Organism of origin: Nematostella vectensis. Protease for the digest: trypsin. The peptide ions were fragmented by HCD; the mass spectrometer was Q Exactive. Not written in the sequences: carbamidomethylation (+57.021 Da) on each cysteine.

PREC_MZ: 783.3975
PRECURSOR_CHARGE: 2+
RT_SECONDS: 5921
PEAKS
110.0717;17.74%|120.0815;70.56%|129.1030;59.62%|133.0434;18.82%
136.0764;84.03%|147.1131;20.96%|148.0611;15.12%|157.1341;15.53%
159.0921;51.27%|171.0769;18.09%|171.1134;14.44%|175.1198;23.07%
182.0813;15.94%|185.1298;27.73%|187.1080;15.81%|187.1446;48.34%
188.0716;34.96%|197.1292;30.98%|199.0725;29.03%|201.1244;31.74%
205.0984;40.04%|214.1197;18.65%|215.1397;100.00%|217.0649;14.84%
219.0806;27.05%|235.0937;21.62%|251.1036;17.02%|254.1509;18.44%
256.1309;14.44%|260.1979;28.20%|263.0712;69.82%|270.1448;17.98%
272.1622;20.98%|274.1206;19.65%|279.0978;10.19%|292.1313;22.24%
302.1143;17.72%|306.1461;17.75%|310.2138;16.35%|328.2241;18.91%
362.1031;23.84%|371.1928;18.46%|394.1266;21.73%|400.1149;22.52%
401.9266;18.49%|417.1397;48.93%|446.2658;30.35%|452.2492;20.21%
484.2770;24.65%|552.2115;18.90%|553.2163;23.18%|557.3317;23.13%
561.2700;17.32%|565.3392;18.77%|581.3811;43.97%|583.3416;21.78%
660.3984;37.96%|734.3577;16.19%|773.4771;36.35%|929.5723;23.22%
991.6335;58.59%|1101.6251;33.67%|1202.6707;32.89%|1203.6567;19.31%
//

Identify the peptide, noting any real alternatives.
{"M(ox)DTTGDGVITIADLK": "very strong"}

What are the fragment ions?
y1 (147.1131) | y2 (260.1979) | y4 (446.2658) | y6 (660.3984) | y7 (773.4771) | y9 (929.5723) | y11 (1101.6251) | y12 (1202.6707) | b2 (263.0712) | y1-H2O (129.1030) | b2-CH4SO (199.0725)

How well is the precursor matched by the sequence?
The m/z calculates to 783.3900, so the error is +9.6 ppm.

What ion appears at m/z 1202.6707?
That peak, m/z 1202.6707, is y12: the last 12 residues (TGDGVITIADLK), charge 1+.